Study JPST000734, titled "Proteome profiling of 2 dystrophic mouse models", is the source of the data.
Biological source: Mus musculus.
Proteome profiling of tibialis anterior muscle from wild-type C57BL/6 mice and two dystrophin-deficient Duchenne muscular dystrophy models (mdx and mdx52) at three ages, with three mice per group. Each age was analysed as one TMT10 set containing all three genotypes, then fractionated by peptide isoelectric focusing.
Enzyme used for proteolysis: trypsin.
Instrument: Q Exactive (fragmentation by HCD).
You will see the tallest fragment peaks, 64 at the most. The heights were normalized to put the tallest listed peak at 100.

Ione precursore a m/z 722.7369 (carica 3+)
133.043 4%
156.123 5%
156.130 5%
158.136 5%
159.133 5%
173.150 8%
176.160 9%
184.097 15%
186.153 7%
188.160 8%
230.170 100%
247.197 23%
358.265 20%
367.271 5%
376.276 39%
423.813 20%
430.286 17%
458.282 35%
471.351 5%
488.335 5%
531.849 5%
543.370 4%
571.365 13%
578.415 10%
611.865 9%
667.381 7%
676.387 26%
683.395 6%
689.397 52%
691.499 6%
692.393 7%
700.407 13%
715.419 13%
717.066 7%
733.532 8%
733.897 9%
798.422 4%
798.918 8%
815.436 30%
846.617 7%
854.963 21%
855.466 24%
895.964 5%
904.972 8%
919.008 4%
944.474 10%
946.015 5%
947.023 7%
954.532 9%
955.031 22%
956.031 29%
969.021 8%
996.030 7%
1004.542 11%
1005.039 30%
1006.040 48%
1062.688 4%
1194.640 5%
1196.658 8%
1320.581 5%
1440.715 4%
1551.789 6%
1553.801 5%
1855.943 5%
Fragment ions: imm. C(cam) at 133.043; whole tag at 230.170; y1-H2O at 358.265; y2++ at 367.271; y1 at 376.276; y3++ at 423.813; a1 at 430.286; b1 at 458.282; y4++ at 488.335; y5++ at 531.849; a2 at 543.370; b2 at 571.365; y6++ at 611.865; y7-H2O++ at 667.381; y7++ at 676.387; b3 at 700.407; prec-NH3+++ at 717.066; y2 at 733.532; y8++ at 733.897; y9++ at 798.422; b4 at 815.436; y3 at 846.617; y10++ at 854.963; y10++ isotope at 855.466; b10++ at 895.964; b5 at 944.474; y5 at 1062.688; b8 at 1320.581
Top hit: [TMT6plex]-K[Succinyl]LEDEC[Carbamidomethyl]SELK[TMT6plex]K[TMT6plex]
Match confidence: strong
Modified residues: a TMT 6/10/11-plex tag on the N-terminus, succinylation on K1, carbamidomethylation on C6, a TMT 6/10/11-plex tag on K10 and a TMT 6/10/11-plex tag on K11
Elemental formula: C85[13C]12H163N18[15N]3O31S
Calculated mass: 2165.1858 Da
Mass error: +1.4 ppm
Explained intensity: 52%
Neutral mass: 2165.189 Da
Stretches of unproven order: none